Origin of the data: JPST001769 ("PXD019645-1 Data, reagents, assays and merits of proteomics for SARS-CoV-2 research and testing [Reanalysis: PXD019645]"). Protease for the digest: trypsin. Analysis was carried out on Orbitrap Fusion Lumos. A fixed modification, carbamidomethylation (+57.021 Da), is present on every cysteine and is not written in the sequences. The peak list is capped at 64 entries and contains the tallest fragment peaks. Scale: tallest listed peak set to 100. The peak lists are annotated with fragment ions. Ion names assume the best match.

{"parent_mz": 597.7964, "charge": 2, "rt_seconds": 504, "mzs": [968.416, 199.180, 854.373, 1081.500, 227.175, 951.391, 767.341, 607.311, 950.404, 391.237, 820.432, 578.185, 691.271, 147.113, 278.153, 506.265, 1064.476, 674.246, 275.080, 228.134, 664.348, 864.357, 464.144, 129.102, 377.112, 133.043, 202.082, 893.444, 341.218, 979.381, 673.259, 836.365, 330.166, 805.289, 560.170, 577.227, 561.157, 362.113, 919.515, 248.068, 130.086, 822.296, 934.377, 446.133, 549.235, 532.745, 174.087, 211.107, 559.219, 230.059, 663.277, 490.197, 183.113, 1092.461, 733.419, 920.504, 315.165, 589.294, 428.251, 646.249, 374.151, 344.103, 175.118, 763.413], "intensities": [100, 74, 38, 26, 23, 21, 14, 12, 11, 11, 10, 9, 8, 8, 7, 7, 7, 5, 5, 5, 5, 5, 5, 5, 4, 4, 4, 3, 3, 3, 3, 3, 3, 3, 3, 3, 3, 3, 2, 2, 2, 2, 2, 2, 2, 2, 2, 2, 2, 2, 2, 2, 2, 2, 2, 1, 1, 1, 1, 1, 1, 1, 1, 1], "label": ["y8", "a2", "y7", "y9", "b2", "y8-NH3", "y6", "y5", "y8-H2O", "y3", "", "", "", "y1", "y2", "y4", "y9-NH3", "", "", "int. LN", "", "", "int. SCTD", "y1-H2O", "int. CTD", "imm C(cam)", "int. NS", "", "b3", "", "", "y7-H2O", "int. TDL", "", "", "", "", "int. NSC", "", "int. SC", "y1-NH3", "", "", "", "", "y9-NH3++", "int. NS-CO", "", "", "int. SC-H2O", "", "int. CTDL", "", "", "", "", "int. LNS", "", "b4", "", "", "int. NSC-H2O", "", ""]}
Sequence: ILNSCTDLMK (0.99)
PTMs: only the fixed ones | Calculated monoisotopic mass: 1193.5784 Da | Precursor error: -0.2 ppm | Matched intensity: 81% | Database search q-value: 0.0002 | Residues whose order the peaks leave open: none